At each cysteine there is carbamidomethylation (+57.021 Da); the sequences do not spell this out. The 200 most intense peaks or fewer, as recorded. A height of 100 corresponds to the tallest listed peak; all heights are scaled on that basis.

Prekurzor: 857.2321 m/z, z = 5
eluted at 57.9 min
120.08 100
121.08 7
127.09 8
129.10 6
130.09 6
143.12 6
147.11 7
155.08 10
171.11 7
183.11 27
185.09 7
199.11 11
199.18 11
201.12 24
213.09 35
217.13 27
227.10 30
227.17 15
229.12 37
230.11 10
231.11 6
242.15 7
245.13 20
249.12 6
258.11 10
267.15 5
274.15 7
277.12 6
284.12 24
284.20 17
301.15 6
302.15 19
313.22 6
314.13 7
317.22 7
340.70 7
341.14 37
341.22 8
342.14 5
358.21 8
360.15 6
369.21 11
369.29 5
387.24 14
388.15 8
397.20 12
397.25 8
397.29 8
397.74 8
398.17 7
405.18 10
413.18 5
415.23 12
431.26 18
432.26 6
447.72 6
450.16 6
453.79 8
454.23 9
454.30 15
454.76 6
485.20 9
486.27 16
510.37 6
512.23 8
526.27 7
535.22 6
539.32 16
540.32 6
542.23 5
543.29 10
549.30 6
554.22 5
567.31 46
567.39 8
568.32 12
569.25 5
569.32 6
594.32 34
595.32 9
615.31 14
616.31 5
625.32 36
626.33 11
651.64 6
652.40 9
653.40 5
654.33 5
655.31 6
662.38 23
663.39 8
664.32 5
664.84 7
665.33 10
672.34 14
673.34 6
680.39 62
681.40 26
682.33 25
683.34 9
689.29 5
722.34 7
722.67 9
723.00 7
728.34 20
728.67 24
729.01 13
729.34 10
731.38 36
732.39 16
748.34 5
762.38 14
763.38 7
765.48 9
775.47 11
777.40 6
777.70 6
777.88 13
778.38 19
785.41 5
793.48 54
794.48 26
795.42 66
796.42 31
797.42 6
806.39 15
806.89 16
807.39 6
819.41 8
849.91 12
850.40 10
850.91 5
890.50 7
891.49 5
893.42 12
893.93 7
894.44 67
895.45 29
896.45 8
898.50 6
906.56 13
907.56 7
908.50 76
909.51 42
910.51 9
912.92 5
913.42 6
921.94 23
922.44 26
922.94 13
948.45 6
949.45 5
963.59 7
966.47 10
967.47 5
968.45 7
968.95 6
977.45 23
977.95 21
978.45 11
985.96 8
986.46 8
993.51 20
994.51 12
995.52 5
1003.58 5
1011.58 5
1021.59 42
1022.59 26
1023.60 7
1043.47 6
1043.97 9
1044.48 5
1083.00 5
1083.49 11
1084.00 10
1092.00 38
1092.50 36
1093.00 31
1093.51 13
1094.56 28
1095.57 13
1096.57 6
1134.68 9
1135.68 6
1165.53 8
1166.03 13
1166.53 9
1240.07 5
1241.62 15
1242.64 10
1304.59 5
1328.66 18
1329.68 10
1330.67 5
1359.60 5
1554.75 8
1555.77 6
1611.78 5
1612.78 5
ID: LDPEGLGIILLGPFLQEFFPDQGSSGPESFTVYHYNGLK
Probability: 99%
Modified residues: none
Molecular formula: C201H293N45O59
Calculated mass: 4281.1310 Da
Error: -1.6 ppm
Bonds covered: 26 of 38
Species: Homo sapiens
Measured neutral mass: 4281.124 Da
Residues the ladder does not order: L1-D2, P3-G5, G7-I8, G12-F18, P27-E28, G37-L38
Matched peaks:
mz,ion
147.11,y1
317.22,y3
431.26,y4
594.32,y5
731.38,y6
894.44,y7
447.72,y7²⁺
993.51,y8
1094.56,y9
1241.62,y10
1328.66,y11
664.84,y11²⁺
1554.75,y13
777.88,y13²⁺
1611.78,y14
806.39,y14²⁺
849.91,y15²⁺
893.42,y16²⁺
921.94,y17²⁺
985.96,y18²⁺
1043.47,y19²⁺
1092.00,y20²⁺
728.34,y20³⁺
1165.53,y21²⁺
229.12,b2
512.23,b5
625.32,b6
795.42,b8
908.50,b9
1021.59,b10
1134.68,b11
129.10,y1-H2O
130.09,y1-NH3
912.92,y17-H2O²⁺
977.45,y18-NH3²⁺
1083.00,y20-H2O²⁺
1083.49,y20-NH3²⁺
664.32,b7-H2O
890.50,b9-H2O
1003.58,b10-H2O
201.12,a2
127.09,internal-GP-CO
143.12,internal-GL-CO
155.08,internal-GP
171.11,internal-GL
185.09,internal-DP-CO
199.11,internal-PE-CO
199.18,internal-II-CO
213.09,internal-DP
217.13,internal-PF-CO
227.10,internal-PE
227.17,internal-II
230.11,internal-QE-CO
231.11,internal-FT-H2O
242.15,internal-LQ
245.13,internal-PF
249.12,internal-FT
258.11,internal-QE
277.12,internal-EF
284.12,internal-PEG
284.20,internal-LGI
302.15,internal-GPF
314.13,internal-PES
341.14,internal-PDQ
341.22,internal-GLGI
358.21,internal-PFL
360.15,internal-FPD
398.17,internal-PDQG
405.18,internal-QEF
415.23,internal-LGPF
454.23,internal-PEGLG
485.20,internal-PDQGS
486.27,internal-PFLQ
567.31,internal-PEGLGI
615.31,internal-PFLQE
762.38,internal-PFLQEF
120.08,Imm-F
121.08,Imm-F 13C
432.26,y4 13C
568.32,internal-PEGLGI 13C
569.32,internal-PEGLGI 13C2
595.32,y5 13C
616.31,internal-PFLQE 13C
626.33,b6 13C
728.67,y20³⁺ 13C
729.01,y20³⁺ 13C2
729.34,y20³⁺ 13C3
732.39,y6 13C
763.38,internal-PFLQEF 13C
778.38,y13²⁺ 13C
796.42,b8 13C
806.89,y14²⁺ 13C
807.39,y14²⁺ 13C2
891.49,b9-H2O 13C
893.93,y16²⁺ 13C
895.45,y7 13C
896.45,y7 13C2
909.51,b9 13C
910.51,b9 13C2
913.42,y17-H2O²⁺ 13C
922.44,y17²⁺ 13C
922.94,y17²⁺ 13C2
977.95,y18-NH3²⁺ 13C
978.45,y18-NH3²⁺ 13C2
986.46,y18²⁺ 13C
994.51,y8 13C
995.52,y8 13C2
1022.59,b10 13C
1023.60,b10 13C2
1043.97,y19²⁺ 13C
1044.48,y19²⁺ 13C2
1084.00,y20-NH3²⁺ 13C
1092.50,y20²⁺ 13C
1093.00,y20²⁺ 13C2
1093.51,y20²⁺ 13C3
1135.68,b11 13C
1166.03,y21²⁺ 13C
1166.53,y21²⁺ 13C2
1555.77,y13 13C
1612.78,y14 13C

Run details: organism=Homo sapiens. Protein digestion was performed with trypsin. The method of fragmentation was HCD.